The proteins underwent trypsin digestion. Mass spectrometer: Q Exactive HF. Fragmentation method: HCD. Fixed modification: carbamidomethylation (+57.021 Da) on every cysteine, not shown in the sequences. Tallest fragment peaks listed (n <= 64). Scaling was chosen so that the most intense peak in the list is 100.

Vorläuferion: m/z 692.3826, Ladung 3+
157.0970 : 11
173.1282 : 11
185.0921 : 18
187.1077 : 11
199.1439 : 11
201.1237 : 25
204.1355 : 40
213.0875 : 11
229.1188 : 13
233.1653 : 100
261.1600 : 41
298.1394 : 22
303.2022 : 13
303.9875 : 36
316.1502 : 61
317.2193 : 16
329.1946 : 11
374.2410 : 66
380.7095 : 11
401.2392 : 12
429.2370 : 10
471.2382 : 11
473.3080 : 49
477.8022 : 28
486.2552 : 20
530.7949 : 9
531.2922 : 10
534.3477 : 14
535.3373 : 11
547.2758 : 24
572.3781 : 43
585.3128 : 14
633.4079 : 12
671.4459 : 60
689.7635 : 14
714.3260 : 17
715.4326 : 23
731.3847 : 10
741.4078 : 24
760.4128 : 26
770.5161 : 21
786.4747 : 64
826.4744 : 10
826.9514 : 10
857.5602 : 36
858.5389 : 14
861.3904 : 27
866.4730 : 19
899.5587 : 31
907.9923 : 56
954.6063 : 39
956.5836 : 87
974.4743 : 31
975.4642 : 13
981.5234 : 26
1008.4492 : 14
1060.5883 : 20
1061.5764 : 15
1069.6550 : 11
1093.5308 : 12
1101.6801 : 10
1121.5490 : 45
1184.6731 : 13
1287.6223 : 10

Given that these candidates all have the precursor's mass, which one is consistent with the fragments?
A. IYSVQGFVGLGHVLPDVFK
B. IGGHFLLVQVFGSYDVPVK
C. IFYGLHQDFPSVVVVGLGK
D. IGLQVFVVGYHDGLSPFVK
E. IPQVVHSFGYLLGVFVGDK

C, namely IFYGLHQDFPSVVVVGLGK. b and y ions matched: 1 for A, 1 for B, 19 for C, 1 for D and 1 for E.

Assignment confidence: confident, 99%
Annotation:
- int(VG), 157.0970
- int(PS), 185.0921
- y2-NH3, 187.1077
- int(VV), 199.1439
- y2, 204.1355
- a2, 233.1653
- b2, 261.1600
- y3, 317.2193
- y4, 374.2410
- int(YGLH), 471.2382
- y5, 473.3080
- y10 2+, 477.8022
- y6, 572.3781
- y7, 671.4459
- b6, 731.3847
- y14 2+, 741.4078
- y8, 770.5161
- y16 2+, 826.4744
- y9, 857.5602
- y17 2+, 907.9923
- y10, 954.6063
- b8, 974.4743
- y18 2+, 981.5234
- y11, 1101.6801
- b9, 1121.5490
- b11-H2O, 1287.6223
Likely interfering peptide: LSDLGLAVEIAVGK [z=2] - b2 201.1237, y3 303.2022, b3 316.1502, b4 429.2370, b5 486.2552, y7 715.4326, y8 786.4747, y9 899.5587, y10 956.5836